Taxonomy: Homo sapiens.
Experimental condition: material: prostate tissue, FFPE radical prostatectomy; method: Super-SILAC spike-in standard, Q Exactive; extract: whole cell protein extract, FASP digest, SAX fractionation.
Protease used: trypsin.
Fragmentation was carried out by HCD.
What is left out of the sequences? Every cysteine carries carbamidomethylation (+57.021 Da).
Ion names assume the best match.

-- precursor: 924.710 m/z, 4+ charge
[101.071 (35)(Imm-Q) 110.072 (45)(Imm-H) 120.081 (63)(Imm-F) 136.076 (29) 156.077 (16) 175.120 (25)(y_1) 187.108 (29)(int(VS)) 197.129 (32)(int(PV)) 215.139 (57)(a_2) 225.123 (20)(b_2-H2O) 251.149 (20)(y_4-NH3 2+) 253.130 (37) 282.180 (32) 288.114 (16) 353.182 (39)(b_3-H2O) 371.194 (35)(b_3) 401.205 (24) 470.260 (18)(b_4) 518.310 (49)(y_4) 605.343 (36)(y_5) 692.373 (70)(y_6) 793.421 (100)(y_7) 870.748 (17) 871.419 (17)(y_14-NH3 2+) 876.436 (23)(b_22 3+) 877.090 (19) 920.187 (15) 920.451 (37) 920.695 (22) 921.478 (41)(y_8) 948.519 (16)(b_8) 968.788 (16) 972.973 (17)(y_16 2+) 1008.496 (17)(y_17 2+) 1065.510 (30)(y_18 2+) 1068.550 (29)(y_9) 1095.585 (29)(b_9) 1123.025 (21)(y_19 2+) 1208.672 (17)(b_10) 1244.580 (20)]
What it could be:
#1 ELQVLHIDFLNQDNAVSHHTWEFQTSSPVFR picked at isotope +1, moderate, 75%
#2 ELQVLHIDFLN[Deamidated]QDNAVSHHTWEFQTSSPVFR, very weak, 10%
#3 ELQVLHIDFLNQ[Deamidated]DNAVSHHTWEFQTSSPVFR, very weak, 5%
Protein: Protein-glutamine gamma-glutamyltransferase 4 (TGM4, P49221)
Protein positions: 7-37
Observed mass: 3694.811 Da (M+1 peak)